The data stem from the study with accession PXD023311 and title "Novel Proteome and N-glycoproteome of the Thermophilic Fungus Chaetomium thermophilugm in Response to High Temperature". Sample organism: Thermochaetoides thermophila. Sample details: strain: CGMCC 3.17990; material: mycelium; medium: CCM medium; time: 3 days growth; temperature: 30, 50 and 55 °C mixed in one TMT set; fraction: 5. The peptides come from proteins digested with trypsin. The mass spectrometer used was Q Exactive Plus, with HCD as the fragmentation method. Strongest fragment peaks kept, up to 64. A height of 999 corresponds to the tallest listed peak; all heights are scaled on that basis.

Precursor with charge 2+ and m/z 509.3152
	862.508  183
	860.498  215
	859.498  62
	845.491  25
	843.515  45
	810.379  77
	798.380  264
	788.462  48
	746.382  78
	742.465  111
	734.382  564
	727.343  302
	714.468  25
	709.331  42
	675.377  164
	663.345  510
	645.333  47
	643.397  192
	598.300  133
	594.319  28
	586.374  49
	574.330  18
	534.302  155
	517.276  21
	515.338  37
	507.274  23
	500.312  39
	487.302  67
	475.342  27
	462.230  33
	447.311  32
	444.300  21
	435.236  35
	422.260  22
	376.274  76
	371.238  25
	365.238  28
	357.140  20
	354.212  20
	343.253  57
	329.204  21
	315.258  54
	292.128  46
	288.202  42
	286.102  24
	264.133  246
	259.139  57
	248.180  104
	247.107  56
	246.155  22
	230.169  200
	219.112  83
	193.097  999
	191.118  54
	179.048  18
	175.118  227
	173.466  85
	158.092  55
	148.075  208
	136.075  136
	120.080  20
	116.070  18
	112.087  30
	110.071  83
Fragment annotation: imm. R-NH3 = 112.087, y1-NH3 = 158.092, y1 = 175.118, cleaved tag = 230.169, y2-NH3 = 259.139, a1 = 315.258, b1 = 343.253, b2 = 444.300, parent-H2O^2 = 500.312, b3 = 515.338, y6 = 574.330, b4 = 586.374, b5 = 643.397, y7 = 675.377, a6 = 714.468, b6 = 742.465, b7 = 843.515
Sequence: (+229.16)-ITAAGVTR (confident, 99%)
Formula: C41[13C]4H81N12[15N]O13 | Monoisotopic mass: 1016.6181 Da | Precursor error: -2.2 ppm | Protein: Sorting nexin MVP1 (CTHT_0072190, G0SFU7)